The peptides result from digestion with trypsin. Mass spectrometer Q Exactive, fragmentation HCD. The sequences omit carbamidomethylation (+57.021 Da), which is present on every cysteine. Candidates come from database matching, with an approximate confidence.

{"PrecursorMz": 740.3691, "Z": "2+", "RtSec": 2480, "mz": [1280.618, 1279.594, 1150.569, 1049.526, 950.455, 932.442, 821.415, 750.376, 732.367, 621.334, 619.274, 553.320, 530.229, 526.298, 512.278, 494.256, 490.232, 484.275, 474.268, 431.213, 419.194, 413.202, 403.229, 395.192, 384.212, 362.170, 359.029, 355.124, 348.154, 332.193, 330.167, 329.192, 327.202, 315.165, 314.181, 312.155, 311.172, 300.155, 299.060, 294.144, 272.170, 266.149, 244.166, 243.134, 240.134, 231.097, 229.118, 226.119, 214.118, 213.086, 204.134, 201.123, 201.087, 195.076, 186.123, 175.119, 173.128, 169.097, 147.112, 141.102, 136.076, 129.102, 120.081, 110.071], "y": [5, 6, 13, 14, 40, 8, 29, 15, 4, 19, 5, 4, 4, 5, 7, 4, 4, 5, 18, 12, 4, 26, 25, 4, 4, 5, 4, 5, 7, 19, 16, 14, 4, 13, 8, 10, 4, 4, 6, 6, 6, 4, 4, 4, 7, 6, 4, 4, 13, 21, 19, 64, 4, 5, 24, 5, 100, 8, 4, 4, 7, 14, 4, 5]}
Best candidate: SLETVEAEFAAQGK, secure, 99%
Precursor error: -1.1 ppm
Explained intensity: 77%
Cleavages seen: 12 of 13
Measured neutral mass: 1478.724 Da
Residues the ladder does not order: S1-L2
Peaks accounted for: immonium F 120.081, y(1)-H2O+ 129.102, y(1)+ 147.112, a(2)+ 173.128, y(2)-H2O+ 186.123, int. EA 201.087, b(2)+ 201.123, y(2)+ 204.134, int. ET-H2O 213.086, int. VE 229.118, int. ET 231.097, int. LE 243.134, int. VEA 300.155, b(3)-H2O+ 312.155, y(3)-H2O+ 314.181, y(3)-NH3+ 315.165, b(3)+ 330.167, y(3)+ 332.193, int. AEF 348.154, y(4)+ 403.229, b(4)-H2O+ 413.202, int. AEFA 419.194, b(4)+ 431.213, y(5)+ 474.268, y(6)+ 621.334, y(7)-H2O+ 732.367, y(7)+ 750.376, y(8)+ 821.415, y(9)-H2O+ 932.442, y(9)+ 950.455, y(10)+ 1049.526, y(11)+ 1150.569